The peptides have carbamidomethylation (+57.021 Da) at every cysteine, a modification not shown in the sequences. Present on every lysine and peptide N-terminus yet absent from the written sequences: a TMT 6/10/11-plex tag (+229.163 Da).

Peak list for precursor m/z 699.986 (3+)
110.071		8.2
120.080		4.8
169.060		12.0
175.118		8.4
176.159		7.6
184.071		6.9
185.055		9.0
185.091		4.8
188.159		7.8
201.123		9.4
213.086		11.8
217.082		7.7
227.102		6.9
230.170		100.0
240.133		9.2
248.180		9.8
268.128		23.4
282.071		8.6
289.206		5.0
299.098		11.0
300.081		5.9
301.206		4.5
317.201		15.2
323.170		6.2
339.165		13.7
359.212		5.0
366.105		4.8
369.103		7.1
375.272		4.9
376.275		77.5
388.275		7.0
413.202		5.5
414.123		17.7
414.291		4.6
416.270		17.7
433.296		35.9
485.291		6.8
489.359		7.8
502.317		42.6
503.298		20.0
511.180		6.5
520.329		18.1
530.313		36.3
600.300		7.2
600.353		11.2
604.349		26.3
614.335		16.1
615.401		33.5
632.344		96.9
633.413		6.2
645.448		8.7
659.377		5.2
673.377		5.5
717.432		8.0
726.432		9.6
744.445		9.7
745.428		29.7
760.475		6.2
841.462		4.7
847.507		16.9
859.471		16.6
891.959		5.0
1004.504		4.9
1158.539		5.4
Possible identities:
* SVSEINS(ph)DDELS(ph)GK (0.99)
Modified residues: phosphorylation on S7 and phosphorylation on S12 | Theoretical neutral mass: 2096.9322 Da | Bonds covered: 9 of 13 | Protein match: TATA element modulatory factor (TMF1, P82094) | Stretches of unproven order: S7-L11
Marked peaks:
110.071		8.2 = ?
120.080		4.8 = ?
169.060		12.0 = ?
175.118		8.4 = ?
176.159		7.6 = ?
184.071		6.9 = ?
185.055		9.0 = ?
185.091		4.8 = ?
188.159		7.8 = ?
201.123		9.4 = ?
213.086		11.8 = ?
217.082		7.7 = internal-SE
227.102		6.9 = ?
230.170		100.0 = whole tag
240.133		9.2 = ?
248.180		9.8 = ?
268.128		23.4 = ?
282.071		8.6 = ?
289.206		5.0 = a_1
299.098		11.0 = ?
300.081		5.9 = ?
301.206		4.5 = ?
317.201		15.2 = b_1
323.170		6.2 = ?
339.165		13.7 = ?
359.212		5.0 = ?
366.105		4.8 = ?
369.103		7.1 = ?
375.272		4.9 = ?
376.275		77.5 = y_1
388.275		7.0 = a_2
413.202		5.5 = y_5-NH3^2
414.123		17.7 = ?
414.291		4.6 = ?
416.270		17.7 = b_2
433.296		35.9 = y_2
485.291		6.8 = b_3-H2O
489.359		7.8 = ?
502.317		42.6 = y_3-H3PO4
503.298		20.0 = b_3
511.180		6.5 = ?
520.329		18.1 = ?
530.313		36.3 = ?
600.300		7.2 = y_3
600.353		11.2 = ?
604.349		26.3 = a_4
614.335		16.1 = b_4-H2O
615.401		33.5 = y_4-H3PO4
632.344		96.9 = b_4
633.413		6.2 = ?
645.448		8.7 = ?
659.377		5.2 = ?
673.377		5.5 = ?
717.432		8.0 = a_5
726.432		9.6 = ?
744.445		9.7 = y_5-H3PO4
745.428		29.7 = b_5
760.475		6.2 = ?
841.462		4.7 = b_6-H2O
847.507		16.9 = ?
859.471		16.6 = b_6
891.959		5.0 = ?
1004.504		4.9 = ?
1158.539		5.4 = b_9-H3PO4

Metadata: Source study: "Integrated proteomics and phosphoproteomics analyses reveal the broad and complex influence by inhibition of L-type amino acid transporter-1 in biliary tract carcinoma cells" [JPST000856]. Species sampled: Homo sapiens. Conditions of this sample: strain: KKU-213; material: biliary tract cancer cells; extract: IMAC phosphopeptide enrichment. The proteins had been digested by trypsin. The data come from Q Exactive.